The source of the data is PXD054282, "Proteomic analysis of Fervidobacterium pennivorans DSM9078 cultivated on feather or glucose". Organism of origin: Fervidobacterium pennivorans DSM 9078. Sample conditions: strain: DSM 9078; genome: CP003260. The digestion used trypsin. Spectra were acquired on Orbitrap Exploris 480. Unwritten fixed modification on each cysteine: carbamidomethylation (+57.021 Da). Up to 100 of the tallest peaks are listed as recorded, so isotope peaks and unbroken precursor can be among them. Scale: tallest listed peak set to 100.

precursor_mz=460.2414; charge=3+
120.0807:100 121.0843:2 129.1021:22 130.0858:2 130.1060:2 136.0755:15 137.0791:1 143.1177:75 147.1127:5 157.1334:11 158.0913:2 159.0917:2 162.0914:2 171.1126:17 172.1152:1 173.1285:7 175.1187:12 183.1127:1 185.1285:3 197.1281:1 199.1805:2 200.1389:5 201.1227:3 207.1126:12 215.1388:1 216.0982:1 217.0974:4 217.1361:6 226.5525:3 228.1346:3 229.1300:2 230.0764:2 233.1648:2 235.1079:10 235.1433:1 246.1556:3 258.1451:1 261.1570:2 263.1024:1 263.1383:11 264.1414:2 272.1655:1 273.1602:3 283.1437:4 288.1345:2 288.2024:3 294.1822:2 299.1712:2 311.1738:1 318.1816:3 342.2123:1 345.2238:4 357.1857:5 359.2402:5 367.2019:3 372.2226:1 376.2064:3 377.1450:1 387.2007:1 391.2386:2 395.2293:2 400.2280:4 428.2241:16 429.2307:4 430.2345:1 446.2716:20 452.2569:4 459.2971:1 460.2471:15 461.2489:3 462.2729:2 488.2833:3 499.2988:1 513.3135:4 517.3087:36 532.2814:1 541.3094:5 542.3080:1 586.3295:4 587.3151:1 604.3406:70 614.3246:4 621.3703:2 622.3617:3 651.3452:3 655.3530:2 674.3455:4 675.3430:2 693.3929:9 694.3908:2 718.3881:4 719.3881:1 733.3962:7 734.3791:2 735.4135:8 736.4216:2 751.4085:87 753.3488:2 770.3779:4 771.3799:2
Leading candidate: RAEAINDFAKPF [90%]
PTMs: none; Elemental formula: C63H95N17O18; Calculated monoisotopic mass: 1377.7041 Da; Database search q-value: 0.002; Protein's organism: Fervidobacterium pennivorans; Observed mass: 1377.702 Da; Order not shown by the fragments: R1-E3, P11-F12
Annotation:
120.0807 → F immonium
121.0843 → F immonium isotope
263.1383 → y2
264.1414 → y2 isotope
299.1712 → AIN internal
357.1857 → b3
377.1450 → NDF internal
391.2386 → y3
400.2280 → a4
428.2241 → b4
429.2307 → b4 isotope
430.2345 → b4 2nd isotope
462.2729 → y4
513.3135 → a5
541.3094 → b5
542.3080 → b5 isotope
655.3530 → b6
753.3488 → b7-NH3
770.3779 → b7
771.3799 → b7 isotope